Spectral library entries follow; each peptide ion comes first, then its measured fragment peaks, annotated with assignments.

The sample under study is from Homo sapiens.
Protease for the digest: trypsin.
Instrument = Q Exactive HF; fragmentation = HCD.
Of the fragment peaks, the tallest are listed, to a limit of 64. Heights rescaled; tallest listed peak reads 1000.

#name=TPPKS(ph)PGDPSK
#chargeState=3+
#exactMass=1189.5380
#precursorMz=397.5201
#Mass,Intensity,Annotation
127.087,58,int(PG-CO)
129.103,319,y1-H2O
130.087,89,y1-NH3
139.087,25,
140.071,32,
147.113,182,y1
153.103,90,
155.082,47,int(PG)
167.082,23,int(PS-H2O)
171.113,780,a2
181.097,58,b2-H2O
185.092,88,int(PS)
198.124,33,
199.108,268,b2
203.103,59,
213.087,34,int(DP)
216.135,34,y2-H2O
226.155,307,int(PK)
234.145,146,y2
245.607,26,
248.161,106,
251.187,31,
270.108,48,int(PGD)
277.166,25,
295.177,109,
300.653,111,y6++
313.187,102,y3-H2O
323.208,56,int(PPK)
331.169,27,
331.179,157,
331.198,1000,y3
331.487,22,y9+++
335.164,40,y7-H3PO4++
339.130,35,
363.188,76,
363.837,371,y10+++
380.157,108,
392.230,46,
393.153,31,int(PKS(ph))
399.212,24,y8-H3PO4++
438.732,29,
446.225,30,y4
447.738,335,y9-H3PO4++
448.200,50,y8++
456.744,25,
476.273,22,
487.721,24,y9-H2O++
496.264,88,y10-H3PO4++
496.727,602,y9++
503.246,43,y5
545.253,128,y10++
546.268,32,
563.304,69,
564.279,168,
565.202,23,
582.288,34,y6-H2O
600.300,278,y6
651.309,26,
661.332,56,
662.255,292,int(PKS(ph)PGD)
669.321,155,y7-H3PO4
759.308,81,
767.297,62,y7
797.416,25,y8-H3PO4
END
Est. probability: 0.99